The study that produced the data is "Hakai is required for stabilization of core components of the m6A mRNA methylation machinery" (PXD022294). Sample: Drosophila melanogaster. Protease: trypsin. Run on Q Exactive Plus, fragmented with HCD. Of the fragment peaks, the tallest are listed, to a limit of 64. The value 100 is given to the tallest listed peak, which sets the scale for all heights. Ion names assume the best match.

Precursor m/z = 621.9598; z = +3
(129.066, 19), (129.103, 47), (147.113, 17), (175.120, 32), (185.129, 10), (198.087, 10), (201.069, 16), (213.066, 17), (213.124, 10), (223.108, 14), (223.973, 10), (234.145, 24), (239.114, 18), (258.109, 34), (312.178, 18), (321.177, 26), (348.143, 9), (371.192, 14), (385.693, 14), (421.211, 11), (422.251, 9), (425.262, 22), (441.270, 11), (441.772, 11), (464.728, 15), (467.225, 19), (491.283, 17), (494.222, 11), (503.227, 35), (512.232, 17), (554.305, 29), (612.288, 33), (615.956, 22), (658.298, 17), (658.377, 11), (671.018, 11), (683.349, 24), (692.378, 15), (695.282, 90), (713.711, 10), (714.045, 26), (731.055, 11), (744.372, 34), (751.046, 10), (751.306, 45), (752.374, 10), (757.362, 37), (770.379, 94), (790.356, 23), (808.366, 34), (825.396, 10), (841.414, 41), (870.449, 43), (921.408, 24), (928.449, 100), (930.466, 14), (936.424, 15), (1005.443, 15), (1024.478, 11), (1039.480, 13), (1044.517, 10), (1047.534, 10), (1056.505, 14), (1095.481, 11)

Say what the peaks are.
y1 = 175.120 | b2 = 239.114 | y2 = 312.178 | b5²⁺ = 348.143 | y6²⁺ = 385.693 | y7²⁺ = 421.211 | y3 = 425.262 | y8²⁺ = 464.728 | b4 = 467.225 | b8-H2O²⁺ = 503.227 | b8²⁺ = 512.232 | y4 = 554.305 | precursor-H2O³⁺ = 615.956 | y5 = 683.349 | b5 = 695.282 | y6-H2O = 752.374 | y6 = 770.379 | b6-H2O = 790.356 | b6 = 808.366 | y7 = 841.414 | y8 = 928.449 | b7 = 936.424 | b8-H2O = 1005.443 | y9-NH3 = 1039.480 | y9 = 1056.505

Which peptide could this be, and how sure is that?
1. HTLDC[+125.0477]LQSASEELHR (very strong)

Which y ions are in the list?
y1, y2, y3, y4, y5, y6, y7, y8 and y9.

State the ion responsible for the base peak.
The ion at m/z 928.449 is y8, corresponding to the last 8 residues (SASEELHR), charge 1+.

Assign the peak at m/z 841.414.
The signal at m/z 841.414 corresponds to y7, namely the last 7 residues (ASEELHR), charge 1+.